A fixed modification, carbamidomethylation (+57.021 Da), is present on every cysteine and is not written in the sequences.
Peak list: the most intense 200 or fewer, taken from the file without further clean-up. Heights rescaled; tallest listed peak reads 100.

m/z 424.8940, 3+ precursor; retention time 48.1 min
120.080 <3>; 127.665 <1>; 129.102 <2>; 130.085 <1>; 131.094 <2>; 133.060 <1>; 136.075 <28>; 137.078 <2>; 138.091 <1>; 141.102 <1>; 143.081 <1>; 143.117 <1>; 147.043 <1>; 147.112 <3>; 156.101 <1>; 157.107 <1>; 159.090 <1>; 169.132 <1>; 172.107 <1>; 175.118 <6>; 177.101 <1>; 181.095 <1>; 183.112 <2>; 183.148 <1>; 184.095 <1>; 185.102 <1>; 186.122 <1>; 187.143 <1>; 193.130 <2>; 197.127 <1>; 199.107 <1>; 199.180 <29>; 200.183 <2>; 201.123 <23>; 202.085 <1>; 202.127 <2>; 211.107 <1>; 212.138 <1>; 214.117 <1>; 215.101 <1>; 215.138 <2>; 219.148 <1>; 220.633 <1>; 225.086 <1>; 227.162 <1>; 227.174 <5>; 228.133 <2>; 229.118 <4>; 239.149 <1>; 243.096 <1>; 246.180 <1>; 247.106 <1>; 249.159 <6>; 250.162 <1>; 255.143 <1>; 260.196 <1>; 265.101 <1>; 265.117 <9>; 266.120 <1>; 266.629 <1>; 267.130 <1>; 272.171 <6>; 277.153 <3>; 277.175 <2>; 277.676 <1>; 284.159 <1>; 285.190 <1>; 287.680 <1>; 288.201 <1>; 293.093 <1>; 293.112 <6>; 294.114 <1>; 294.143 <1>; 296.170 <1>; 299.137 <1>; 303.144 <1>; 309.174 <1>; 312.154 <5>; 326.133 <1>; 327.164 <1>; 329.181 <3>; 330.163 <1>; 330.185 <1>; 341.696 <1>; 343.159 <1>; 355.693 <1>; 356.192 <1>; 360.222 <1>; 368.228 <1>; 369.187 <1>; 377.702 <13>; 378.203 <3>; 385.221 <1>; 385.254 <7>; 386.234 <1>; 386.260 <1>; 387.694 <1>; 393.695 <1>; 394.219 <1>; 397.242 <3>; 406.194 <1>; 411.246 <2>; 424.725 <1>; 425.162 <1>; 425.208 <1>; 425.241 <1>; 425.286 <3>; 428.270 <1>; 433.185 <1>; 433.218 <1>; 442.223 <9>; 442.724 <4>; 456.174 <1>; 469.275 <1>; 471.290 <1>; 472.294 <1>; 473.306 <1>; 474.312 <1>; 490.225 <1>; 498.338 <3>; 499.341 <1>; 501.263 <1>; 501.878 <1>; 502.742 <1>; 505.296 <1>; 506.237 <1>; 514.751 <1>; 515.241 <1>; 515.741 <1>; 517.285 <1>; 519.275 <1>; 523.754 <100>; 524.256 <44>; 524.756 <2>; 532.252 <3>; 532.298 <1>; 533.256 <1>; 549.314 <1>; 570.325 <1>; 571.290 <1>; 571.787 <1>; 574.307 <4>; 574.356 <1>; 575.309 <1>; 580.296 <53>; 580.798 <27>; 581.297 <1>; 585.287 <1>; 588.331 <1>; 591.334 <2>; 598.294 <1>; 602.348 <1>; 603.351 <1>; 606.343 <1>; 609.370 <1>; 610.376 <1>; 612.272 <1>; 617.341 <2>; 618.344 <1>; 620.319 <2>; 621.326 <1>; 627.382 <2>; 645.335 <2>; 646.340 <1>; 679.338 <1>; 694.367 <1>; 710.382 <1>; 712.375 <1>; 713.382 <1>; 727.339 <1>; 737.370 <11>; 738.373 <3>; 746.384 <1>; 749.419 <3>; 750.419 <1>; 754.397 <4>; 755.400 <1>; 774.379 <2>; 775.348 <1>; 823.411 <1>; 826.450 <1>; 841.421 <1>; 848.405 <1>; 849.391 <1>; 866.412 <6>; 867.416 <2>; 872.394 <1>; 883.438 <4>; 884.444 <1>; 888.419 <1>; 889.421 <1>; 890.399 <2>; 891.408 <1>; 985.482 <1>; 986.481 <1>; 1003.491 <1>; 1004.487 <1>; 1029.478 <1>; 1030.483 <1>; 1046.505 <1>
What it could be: {"LLYEYYRPR": 0.99}
Molecular formula: C61H89N15O15
Share of listed intensity explained: 70%
Cleavages seen: 8 of 8
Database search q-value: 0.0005
Organism: Nitrososphaera viennensis
Order not shown by the fragments: none
Fragment matches: 175.118 is y_1 | 272.171 is y_2 | 428.270 is y_3 | 591.334 is y_4 | 296.170 is y_4++ | 754.397 is y_5 | 377.702 is y_5++ | 883.438 is y_6 | 442.223 is y_6++ | 1046.505 is y_7 | 523.754 is y_7++ | 580.296 is y_8++ | 227.174 is b_2 | 519.275 is b_4 | 157.107 is y_1-H2O | 255.143 is y_2-NH3 | 411.246 is y_3-NH3 | 574.307 is y_4-NH3 | 737.370 is y_5-NH3 | 369.187 is y_5-NH3++ | 866.412 is y_6-NH3 | 433.218 is y_6-H2O++ | 1029.478 is y_7-NH3 | 514.751 is y_7-H2O++ | 515.241 is y_7-NH3++ | 571.290 is y_8-H2O++ | 571.787 is y_8-NH3++ | 199.180 is a_2 | 249.159 is int LY-CO | 265.117 is int YE-CO | 277.153 is int LY | 293.112 is int YE | 406.194 is int LYE | 456.174 is int YEY | 612.272 is int EYYR | 136.075 is imm. Y | 137.078 is imm. Y isotope | 200.183 is a_2 isotope | 250.162 is int LY-CO isotope | 266.120 is int YE-CO isotope | 294.114 is int YE isotope | 378.203 is y_5++ isotope | 442.724 is y_6++ isotope | 515.741 is y_7-NH3++ isotope | 524.256 is y_7++ isotope | 524.756 is y_7++ 2nd isotope | 575.309 is y_4-NH3 isotope | 580.798 is y_8++ isotope | 581.297 is y_8++ 2nd isotope | 738.373 is y_5-NH3 isotope | 755.400 is y_5 isotope | 867.416 is y_6-NH3 isotope | 884.444 is y_6 isotope | 1030.483 is y_7-NH3 isotope

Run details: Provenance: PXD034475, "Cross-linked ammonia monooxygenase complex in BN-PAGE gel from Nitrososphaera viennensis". Species sampled: Nitrososphaera viennensis EN76. Sample conditions: strain: EN76; material: membrane protein complex (ammonia monooxygenase band); treatment: DSSO cross-linking; medium: freshwater medium with ammonium chloride and pyruvate, continuous culture; extract: DDM membrane extract, BN-PAGE band 7. Proteolysis was carried out with trypsin. Run on Q Exactive HF, fragmented with HCD.